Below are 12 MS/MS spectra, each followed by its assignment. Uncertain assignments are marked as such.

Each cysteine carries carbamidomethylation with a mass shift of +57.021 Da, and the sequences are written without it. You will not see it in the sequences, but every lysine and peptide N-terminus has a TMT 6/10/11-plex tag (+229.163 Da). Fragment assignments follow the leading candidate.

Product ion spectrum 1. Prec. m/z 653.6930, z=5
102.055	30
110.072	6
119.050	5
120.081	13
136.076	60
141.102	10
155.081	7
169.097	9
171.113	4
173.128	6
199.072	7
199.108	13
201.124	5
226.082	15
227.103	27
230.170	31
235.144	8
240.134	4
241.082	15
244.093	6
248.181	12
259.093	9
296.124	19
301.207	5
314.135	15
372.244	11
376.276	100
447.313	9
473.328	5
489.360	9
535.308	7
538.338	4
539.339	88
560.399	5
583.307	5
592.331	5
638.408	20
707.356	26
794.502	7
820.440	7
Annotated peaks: none
Sequence: unidentified

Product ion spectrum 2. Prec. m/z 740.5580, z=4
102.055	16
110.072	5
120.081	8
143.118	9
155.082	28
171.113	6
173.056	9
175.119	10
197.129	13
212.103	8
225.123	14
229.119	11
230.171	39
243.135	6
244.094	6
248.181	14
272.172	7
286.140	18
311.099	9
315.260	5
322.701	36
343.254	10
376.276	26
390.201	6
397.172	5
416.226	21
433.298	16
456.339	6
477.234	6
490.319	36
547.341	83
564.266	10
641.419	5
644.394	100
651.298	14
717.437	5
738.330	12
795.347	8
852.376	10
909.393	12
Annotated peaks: none
Sequence: unidentified

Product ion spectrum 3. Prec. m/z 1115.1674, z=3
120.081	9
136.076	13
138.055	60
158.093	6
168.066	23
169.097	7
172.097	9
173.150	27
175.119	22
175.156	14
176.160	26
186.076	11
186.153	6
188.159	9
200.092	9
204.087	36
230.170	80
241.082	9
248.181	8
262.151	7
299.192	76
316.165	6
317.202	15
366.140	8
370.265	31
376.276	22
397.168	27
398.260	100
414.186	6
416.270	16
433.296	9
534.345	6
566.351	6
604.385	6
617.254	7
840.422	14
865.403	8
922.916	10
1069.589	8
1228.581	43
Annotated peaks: none
Sequence: unidentified

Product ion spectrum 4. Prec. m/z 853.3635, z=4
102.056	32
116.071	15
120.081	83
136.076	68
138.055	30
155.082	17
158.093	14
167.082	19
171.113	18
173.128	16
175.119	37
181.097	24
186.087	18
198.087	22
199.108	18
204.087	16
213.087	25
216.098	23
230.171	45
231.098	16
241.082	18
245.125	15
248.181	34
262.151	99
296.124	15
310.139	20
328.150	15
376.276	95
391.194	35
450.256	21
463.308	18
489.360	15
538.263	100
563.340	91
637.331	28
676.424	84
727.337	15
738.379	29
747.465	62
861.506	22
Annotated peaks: none
Sequence: unidentified

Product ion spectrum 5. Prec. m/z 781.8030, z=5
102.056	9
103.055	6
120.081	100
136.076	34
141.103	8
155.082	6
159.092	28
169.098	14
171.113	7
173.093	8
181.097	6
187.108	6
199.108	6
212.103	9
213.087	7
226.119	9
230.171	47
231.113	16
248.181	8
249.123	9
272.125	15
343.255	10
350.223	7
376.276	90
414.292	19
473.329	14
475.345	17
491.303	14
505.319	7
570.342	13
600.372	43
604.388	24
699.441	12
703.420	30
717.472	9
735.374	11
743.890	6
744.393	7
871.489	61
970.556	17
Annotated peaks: none
Sequence: none found

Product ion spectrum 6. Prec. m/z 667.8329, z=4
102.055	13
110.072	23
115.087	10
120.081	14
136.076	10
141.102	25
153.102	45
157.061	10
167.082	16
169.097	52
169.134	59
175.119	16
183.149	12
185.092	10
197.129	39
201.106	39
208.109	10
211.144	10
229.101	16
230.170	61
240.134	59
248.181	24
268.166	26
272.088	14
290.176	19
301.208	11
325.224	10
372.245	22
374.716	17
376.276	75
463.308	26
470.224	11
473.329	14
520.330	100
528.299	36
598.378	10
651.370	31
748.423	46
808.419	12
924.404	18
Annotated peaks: none
Sequence: unidentified

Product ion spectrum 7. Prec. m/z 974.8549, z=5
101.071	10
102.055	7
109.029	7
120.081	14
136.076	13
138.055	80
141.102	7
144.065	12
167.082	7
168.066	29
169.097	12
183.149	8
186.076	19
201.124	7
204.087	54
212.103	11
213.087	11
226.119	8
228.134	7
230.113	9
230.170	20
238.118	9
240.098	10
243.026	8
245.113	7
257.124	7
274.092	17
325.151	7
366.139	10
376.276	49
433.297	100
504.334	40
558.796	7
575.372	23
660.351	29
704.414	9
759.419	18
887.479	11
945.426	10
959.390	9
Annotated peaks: none
Sequence: unknown

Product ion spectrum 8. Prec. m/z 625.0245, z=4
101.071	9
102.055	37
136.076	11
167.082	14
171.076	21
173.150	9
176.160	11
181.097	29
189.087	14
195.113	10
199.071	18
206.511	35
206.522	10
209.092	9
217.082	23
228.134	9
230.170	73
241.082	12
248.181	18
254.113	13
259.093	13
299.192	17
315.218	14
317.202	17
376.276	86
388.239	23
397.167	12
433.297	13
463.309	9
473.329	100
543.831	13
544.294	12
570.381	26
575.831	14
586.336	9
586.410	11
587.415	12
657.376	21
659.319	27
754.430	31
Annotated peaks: none
Sequence: no peptide assigned

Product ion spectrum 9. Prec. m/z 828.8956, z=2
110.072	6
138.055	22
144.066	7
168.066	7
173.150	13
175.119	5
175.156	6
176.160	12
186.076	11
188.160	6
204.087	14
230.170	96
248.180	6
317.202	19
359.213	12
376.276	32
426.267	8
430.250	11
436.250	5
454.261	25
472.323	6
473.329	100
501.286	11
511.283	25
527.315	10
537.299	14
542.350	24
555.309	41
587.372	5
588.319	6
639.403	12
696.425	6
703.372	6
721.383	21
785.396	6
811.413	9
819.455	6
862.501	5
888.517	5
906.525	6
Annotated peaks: y2 = 473.329; intact tag = 230.170; b3 = 555.309; y1 = 376.276; b2 = 454.261; y3-H3PO4 = 542.350; b5-H3PO4 = 721.383; b1 = 317.202; b3-H2O = 537.299; a3 = 527.315; a2 = 426.267; immonium H = 110.072; b2-H2O = 436.250
Sequence: SHTPS(ph)PTS(ph)PK
Assignment confidence: high, 85%
Also possible: SHTPSPT(ph)S(ph)PK - very low, 10%
Too few site-determining ions to place the modification firmly.
PTMs: phosphorylation on S5 and phosphorylation on S8; Backbone bonds with an ion: 5 of 9; Species: Homo sapiens

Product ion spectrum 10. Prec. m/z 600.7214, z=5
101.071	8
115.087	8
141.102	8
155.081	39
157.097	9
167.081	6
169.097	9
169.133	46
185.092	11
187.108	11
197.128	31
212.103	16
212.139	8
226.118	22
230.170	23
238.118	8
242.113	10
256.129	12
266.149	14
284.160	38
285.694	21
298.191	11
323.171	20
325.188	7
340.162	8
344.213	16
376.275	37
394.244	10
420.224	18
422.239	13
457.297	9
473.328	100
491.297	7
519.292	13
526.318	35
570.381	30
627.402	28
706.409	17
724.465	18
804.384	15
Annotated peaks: none
Sequence: unassigned

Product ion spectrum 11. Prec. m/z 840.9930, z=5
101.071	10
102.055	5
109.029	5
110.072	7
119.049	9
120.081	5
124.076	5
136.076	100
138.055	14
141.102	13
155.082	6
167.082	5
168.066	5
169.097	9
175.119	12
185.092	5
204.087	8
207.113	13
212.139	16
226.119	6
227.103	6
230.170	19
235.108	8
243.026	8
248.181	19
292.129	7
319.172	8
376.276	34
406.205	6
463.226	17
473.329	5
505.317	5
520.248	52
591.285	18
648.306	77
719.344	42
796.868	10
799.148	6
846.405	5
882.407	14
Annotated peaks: none
Sequence: no confident match

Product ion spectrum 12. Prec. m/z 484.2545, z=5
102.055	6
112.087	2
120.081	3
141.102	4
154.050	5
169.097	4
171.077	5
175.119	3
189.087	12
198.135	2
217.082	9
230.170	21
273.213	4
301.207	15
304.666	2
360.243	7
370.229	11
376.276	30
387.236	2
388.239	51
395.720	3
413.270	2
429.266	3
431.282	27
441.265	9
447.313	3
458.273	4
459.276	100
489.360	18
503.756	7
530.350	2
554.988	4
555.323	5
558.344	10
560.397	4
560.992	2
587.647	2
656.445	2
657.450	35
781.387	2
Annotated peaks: none
Sequence: no reliable match

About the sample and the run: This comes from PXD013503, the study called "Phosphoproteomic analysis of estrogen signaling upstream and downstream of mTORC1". The sample was taken from Homo sapiens. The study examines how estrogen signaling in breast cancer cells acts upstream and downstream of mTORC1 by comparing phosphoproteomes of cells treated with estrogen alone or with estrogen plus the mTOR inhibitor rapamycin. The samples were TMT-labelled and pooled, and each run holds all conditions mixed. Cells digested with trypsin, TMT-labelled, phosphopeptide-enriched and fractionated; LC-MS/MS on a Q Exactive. The instrument was Q Exactive.